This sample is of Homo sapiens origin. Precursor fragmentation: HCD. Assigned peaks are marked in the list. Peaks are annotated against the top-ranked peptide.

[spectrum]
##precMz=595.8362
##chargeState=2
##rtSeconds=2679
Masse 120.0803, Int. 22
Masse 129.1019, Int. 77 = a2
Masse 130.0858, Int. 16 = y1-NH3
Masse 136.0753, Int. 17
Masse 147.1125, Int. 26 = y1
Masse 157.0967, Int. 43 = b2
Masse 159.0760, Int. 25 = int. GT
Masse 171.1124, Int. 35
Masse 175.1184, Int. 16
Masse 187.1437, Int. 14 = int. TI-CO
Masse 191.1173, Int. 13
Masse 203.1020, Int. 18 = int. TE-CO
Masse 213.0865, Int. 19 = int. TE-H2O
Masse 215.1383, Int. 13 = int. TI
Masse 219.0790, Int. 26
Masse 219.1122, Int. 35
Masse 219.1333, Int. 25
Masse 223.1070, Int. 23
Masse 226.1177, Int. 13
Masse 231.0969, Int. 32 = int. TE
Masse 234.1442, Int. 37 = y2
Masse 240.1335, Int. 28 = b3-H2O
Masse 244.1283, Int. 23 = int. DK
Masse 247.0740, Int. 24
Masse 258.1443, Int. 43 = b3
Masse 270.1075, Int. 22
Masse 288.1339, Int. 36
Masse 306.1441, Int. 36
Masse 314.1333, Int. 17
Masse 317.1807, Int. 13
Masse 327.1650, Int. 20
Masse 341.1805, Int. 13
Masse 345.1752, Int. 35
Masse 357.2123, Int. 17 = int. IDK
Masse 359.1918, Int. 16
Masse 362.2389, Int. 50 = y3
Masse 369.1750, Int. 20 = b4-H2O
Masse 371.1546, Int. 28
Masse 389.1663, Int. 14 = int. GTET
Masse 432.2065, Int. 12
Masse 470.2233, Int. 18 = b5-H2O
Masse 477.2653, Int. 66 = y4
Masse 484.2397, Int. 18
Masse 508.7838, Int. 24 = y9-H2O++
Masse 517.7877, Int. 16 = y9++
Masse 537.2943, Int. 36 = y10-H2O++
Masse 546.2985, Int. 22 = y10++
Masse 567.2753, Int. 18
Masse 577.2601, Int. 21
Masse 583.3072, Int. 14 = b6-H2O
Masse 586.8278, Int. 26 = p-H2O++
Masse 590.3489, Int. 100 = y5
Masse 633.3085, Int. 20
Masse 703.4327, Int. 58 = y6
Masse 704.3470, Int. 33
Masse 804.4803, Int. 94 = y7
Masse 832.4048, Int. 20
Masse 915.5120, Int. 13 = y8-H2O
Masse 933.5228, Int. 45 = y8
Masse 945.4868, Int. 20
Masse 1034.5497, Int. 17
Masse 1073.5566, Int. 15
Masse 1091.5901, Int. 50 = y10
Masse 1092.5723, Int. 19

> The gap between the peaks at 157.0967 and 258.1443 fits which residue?
That is a gap of 101.0476, so it matches threonine (T) (residue mass 101.0477).

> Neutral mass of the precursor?
1189.658 Da = 2 × (m/z − 1.00728).

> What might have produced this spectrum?
VGTETIIDKSK
Confidence: very high, 99%

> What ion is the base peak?
m/z 590.3489 is identified as y5, representing the last 5 residues (IDKSK), charge 1+.

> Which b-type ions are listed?
b2 and b3.